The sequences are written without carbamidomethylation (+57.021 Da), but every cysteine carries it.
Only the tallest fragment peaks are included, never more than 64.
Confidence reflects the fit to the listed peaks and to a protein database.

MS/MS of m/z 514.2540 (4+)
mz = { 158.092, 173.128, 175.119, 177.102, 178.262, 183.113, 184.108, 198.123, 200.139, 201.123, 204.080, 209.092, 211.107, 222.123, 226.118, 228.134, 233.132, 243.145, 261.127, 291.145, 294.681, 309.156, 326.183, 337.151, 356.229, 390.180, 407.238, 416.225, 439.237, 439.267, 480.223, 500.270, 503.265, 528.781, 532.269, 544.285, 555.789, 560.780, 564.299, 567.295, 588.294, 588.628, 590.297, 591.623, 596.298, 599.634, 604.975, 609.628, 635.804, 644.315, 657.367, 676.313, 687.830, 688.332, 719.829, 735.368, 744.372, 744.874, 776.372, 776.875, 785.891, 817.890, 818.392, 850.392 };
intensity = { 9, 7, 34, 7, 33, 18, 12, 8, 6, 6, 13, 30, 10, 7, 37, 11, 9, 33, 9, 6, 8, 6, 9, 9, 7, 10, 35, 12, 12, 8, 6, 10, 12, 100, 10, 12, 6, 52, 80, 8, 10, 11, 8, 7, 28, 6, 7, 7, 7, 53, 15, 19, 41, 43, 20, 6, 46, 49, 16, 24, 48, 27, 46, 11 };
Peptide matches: {"INKM[+15.9949]LSCAGADRLQTGM[+15.9949]R": 0.99}
Modifications: oxidation on M4 and oxidation on M17
Elemental formula: C81H144N28O28S3
Precursor mass error: +0.1 ppm
Share of listed intensity explained: 63%
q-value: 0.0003
Measured neutral mass: 2052.987 Da
Order taken from the database: I1-N2, A10-D11, R12-Q14, T15-M17
Marked peaks:
528.781	y10-CH4SO 2+
564.299	y11-CH4SO 2+
644.315	y12-CH4SO 2+
560.780	y10 2+
744.874	y14-CH4SO 2+ isotope
744.372	y14-CH4SO 2+
688.332	y13-CH4SO 2+ isotope
687.830	y13-CH4SO 2+
407.238	y7-CH4SO 2+
175.119	y1
596.298	y11 2+
776.875	y14 2+ isotope
719.829	y13 2+
676.313	y12 2+
776.372	y14 2+
657.367	y6-CH4SO
439.237	y7 2+
503.265	b4
416.225	y4-CH4SO
544.285	y5-CH4SO
228.134	b2
500.270	y9-CH4SO 2+
532.269	y9 2+
390.180	internal NKM[+15.9949]
211.107	b2-NH3
158.092	y1-NH3
439.267	b4-CH4SO
356.229	b3
609.628	y16 3+
480.223	y4
200.139	a2

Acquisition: Origin (species): Homo sapiens. Cleaved with trypsin. Measured on Orbitrap Fusion Lumos (HCD).